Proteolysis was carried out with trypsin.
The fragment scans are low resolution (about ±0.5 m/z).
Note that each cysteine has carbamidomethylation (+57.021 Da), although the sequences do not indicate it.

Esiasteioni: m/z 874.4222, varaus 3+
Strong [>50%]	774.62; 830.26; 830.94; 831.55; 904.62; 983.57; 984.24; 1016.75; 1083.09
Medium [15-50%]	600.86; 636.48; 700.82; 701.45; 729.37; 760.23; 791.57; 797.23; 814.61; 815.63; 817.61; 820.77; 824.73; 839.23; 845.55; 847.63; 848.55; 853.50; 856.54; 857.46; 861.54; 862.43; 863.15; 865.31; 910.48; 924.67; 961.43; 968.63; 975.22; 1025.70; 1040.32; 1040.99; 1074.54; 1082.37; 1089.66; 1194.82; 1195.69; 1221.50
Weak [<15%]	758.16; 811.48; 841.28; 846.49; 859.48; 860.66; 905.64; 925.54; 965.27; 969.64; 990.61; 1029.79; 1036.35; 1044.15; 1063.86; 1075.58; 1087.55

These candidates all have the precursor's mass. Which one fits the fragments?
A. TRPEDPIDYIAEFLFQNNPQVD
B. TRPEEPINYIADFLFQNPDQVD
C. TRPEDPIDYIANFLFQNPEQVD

Answer: A (TRPEDPIDYIAEFLFQNNPQVD).

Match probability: 99%
Marked peaks: b10(2+) (600.86) | b11(2+) (636.48) | b12(2+) (700.82) | b13(2+) (774.62) | y7 (814.61) | y7 13C (815.63) | b14(2+) (830.94) | b15(2+) (904.62) | y8 (961.43) | b16(2+) (968.63) | b17(2+) (1025.70) | y9 (1074.54) | y9 13C (1075.58) | b18(2+) (1082.37) | b9 (1087.55) | y10 (1221.50)